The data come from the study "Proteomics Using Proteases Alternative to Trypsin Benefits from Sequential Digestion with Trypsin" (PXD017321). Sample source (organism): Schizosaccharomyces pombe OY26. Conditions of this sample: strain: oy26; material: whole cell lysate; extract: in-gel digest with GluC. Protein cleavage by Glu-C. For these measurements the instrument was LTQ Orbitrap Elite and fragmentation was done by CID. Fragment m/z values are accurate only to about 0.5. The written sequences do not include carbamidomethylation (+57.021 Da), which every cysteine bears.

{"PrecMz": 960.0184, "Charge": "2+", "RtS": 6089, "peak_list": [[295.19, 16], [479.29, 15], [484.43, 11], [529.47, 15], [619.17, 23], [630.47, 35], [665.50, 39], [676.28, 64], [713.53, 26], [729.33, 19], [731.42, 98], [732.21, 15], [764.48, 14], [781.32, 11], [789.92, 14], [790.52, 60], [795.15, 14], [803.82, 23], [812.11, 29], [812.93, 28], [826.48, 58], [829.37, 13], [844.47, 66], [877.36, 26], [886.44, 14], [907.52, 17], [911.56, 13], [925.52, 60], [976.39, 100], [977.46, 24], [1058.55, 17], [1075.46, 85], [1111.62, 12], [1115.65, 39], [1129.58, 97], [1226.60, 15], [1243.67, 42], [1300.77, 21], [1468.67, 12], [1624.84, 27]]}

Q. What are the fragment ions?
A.
- y2 +FE, 295.19
- y6, 619.17
- y7 +G, 676.28
- y8 +N, 790.52
- y9 +W, 976.39
- y10 +V, 1075.46
- b6, 630.47
- b7 +T, 731.42
- b8 +I, 844.47
- b10 +VW, 1129.58
- b11 +N, 1243.67
- b12 +G, 1300.77
- b14 +PA, 1468.67
- b16 +GV, 1624.84
- b17 2+ +F, 886.44
- y10-NH3, 1058.55
- b8-H2O, 826.48
- b9-H2O, 925.52
- b10-H2O, 1111.62
- b11-NH3, 1226.60
- y9 M+1, 977.46

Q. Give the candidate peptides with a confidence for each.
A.
* VITTSKTIVWNGPAGVFE, 99%

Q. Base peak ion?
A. The annotation at m/z 976.39 is y9, which stands for the last 9 residues (WNGPAGVFE), charge 1+.

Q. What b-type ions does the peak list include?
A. b6, b7, b8, b10, b11, b12, b14, b16 and b17.

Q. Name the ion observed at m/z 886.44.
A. m/z 886.44 is labelled b17 2+, which refers to the first 17 residues (VITTSKTIVWNGPAGVF), charge 2+.